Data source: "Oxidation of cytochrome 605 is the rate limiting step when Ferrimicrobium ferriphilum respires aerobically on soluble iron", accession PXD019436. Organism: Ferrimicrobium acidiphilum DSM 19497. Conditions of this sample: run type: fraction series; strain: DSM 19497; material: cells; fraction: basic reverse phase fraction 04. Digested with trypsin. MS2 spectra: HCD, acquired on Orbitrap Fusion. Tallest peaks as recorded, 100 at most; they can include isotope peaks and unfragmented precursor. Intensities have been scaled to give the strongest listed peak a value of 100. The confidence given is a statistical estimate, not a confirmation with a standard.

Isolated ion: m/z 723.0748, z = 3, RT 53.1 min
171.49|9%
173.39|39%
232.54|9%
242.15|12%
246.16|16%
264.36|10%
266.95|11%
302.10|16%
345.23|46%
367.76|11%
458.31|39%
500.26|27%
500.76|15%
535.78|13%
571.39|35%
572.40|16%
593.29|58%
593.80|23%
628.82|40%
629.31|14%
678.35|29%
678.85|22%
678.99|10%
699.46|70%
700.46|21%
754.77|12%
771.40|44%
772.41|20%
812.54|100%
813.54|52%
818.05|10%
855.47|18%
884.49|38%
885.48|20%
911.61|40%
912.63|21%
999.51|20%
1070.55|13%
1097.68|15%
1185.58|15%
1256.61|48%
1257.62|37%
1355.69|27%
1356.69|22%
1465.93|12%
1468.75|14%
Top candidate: DLRGESLLDADAVLQLLVAR
How sure: 0.99
Other possibilities: n/a
Cleavages seen: 12 of 19
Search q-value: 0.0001
Neutral mass: 2166.203 Da
Residues the ladder does not order: D1-L7, A19-R20
Peak assignments: 242.15 -> internal LQ | 246.16 -> y2 | 302.10 -> internal DAD | 345.23 -> y3 | 458.31 -> y4 | 500.26 -> b9^2 | 500.76 -> b9^2 iso1 | 535.78 -> b10^2 | 571.39 -> y5 | 572.40 -> y5 iso1 | 593.29 -> b11^2 | 593.80 -> b11^2 iso1 | 628.82 -> b12^2 | 678.35 -> b13^2 | 678.85 -> b13^2 iso1 | 699.46 -> y6 | 700.46 -> y6 iso1 | 771.40 -> b7 | 772.41 -> b7 iso1 | 812.54 -> y7 | 813.54 -> y7 iso1 | 855.47 -> b16^2 | 884.49 -> b8 | 911.61 -> y8 | 999.51 -> b9 | 1070.55 -> b10 | 1097.68 -> y10 | 1185.58 -> b11 | 1256.61 -> b12 | 1257.62 -> b12 iso1 | 1355.69 -> b13 | 1356.69 -> b13 iso1 | 1468.75 -> b14